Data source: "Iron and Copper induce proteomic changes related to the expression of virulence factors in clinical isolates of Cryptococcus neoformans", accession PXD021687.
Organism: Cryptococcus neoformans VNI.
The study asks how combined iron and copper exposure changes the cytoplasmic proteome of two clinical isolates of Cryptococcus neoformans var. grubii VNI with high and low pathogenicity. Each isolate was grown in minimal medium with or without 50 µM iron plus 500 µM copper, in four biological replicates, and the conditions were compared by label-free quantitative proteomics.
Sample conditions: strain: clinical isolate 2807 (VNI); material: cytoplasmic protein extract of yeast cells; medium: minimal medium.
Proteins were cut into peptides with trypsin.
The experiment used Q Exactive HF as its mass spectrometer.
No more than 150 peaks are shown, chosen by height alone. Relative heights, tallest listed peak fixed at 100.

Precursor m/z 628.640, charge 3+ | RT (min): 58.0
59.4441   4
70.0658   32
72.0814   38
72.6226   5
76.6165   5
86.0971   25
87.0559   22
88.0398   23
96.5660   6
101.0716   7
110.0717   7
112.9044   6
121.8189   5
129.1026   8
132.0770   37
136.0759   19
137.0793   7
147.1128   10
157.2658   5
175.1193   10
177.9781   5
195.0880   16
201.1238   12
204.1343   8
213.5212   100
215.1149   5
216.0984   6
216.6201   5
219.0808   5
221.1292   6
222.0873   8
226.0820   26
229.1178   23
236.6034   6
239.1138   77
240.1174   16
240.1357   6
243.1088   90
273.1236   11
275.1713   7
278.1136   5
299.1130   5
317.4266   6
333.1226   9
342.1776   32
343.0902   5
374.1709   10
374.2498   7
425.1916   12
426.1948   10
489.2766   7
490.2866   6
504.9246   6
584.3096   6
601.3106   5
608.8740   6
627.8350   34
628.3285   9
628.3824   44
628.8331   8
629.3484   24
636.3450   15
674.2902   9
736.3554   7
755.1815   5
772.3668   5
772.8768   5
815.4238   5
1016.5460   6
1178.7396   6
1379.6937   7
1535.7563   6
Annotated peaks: {"243.1088": "b2", "72.0814": "V immonium", "342.1776": "b3", "70.0658": "P immonium", "226.0820": "b2-NH3", "88.0398": "D immonium", "87.0559": "a1", "136.0759": "Y immonium", "636.3450": "y5", "175.1193": "y1", "333.1226": "internal AM(+15.99)N", "674.2902": "b6", "101.0716": "Q immonium", "736.3554": "y12++", "489.2766": "y4", "374.2498": "y3", "215.1149": "a2"}
Top candidate: NQVAM(+15.99)NPYNTVFDAKR
Estimated probability: 99%
Alternatives: -
Mods: oxidation on M5; Monoisotopic mass: 1882.8996 Da; Matched intensity: 34%; Backbone bonds with an ion: 8 of 15; Observed mass: 1882.898 Da